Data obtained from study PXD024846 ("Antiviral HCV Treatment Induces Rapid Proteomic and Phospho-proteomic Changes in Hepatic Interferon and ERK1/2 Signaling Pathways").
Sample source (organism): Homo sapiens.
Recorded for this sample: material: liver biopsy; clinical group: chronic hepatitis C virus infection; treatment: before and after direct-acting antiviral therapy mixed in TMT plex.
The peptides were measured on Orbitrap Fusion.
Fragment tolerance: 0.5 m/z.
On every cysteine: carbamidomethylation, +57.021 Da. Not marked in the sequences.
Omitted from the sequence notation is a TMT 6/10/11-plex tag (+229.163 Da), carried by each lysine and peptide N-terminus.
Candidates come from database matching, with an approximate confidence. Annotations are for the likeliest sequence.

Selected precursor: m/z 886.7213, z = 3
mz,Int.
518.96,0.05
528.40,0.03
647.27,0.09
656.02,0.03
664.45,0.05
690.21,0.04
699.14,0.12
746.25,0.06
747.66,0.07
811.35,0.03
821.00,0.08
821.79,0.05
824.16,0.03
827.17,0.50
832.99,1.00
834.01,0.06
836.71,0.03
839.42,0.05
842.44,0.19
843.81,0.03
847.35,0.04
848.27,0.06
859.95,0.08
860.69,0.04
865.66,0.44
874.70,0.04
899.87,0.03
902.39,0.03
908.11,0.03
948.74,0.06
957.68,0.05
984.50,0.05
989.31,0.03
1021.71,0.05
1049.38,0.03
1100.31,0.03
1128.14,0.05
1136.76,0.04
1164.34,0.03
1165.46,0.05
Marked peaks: {"y5": 647.27, "y11^2+": 664.45, "y12-H3PO4^2+": 699.14, "y6": 746.25, "b5-H2O": 827.17, "y7": 847.35, "b6": 902.39, "b14-H3PO4^2+": 908.11, "b15-H3PO4^2+": 957.68, "y8": 984.50, "b7": 1049.38, "b18-H3PO4^2+": 1136.76, "b8": 1164.34}
Likeliest peptide: M(ox)FSFSGFDS(ph)TNQHTVQTENR
Estimated confidence: more likely than not, 80%
Runners-up: M(ox)FSFSGFDST(ph)NQHTVQTENR (less likely, 15%)
The site of the modification is ambiguous.
From protein: DnaJ homolog subfamily B member 9 (DNAJB9, Q9UBS3); Location: 176-195; Organism: Homo sapiens